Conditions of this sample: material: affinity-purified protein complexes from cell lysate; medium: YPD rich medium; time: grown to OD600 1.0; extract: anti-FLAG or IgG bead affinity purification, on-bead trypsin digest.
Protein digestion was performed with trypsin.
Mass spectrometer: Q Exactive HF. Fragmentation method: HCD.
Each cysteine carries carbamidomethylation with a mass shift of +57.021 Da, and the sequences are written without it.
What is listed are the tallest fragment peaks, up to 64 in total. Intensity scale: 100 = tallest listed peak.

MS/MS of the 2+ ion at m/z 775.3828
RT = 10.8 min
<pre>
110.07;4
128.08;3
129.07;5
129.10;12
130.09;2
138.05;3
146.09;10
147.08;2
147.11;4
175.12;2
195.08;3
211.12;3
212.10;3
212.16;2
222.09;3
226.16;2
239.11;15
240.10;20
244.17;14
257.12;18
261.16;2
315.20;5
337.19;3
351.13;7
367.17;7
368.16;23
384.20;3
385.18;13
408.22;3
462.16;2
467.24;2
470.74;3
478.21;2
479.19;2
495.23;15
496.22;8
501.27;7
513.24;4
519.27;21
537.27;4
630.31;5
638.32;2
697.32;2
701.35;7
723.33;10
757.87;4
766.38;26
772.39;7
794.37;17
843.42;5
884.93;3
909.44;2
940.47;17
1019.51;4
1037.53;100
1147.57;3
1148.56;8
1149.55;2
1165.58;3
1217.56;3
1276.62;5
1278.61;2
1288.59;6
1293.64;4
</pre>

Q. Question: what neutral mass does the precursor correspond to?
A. 1548.751 Da [(m/z − 1.00728) × 2].

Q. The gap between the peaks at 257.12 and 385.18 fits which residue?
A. The gap amounts to 128.06; the matching residue is glutamine (Q) at residue mass 128.06.

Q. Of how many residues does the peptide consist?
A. Its length is 15 residues.

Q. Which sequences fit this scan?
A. QQQQPPAAAEGEAPK, 0.99

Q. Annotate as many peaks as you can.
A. 147.11 y1, 244.17 y2, 315.20 y3, 501.27 y5, 630.31 y6, 701.35 y7, 772.39 y8, 843.42 y9, 940.47 y10, 470.74 y10^2+, 1037.53 y11, 519.27 y11^2+, 1165.58 y12, 1293.64 y13, 257.12 b2, 385.18 b3, 513.24 b4, 129.10 y1-H2O, 130.09 y1-NH3, 226.16 y2-H2O, 1019.51 y11-H2O, 1147.57 y12-H2O, 1148.56 y12-NH3, 1276.62 y13-NH3, 638.32 y13-H2O^2+, 239.11 b2-H2O, 240.10 b2-NH3, 367.17 b3-H2O, 368.16 b3-NH3, 495.23 b4-H2O, 496.22 b4-NH3, 1217.56 b12-H2O, 1288.59 b13-H2O, 766.38 prec-H2O^2+, 337.19 internal PPAA, 408.22 internal PPAAA, 537.27 internal PPAAAE

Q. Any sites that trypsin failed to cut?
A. None present.

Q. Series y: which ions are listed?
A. y1, y2, y3, y5, y6, y7, y8, y9, y10, y11, y12 and y13.

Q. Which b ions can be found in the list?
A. b2, b3 and b4.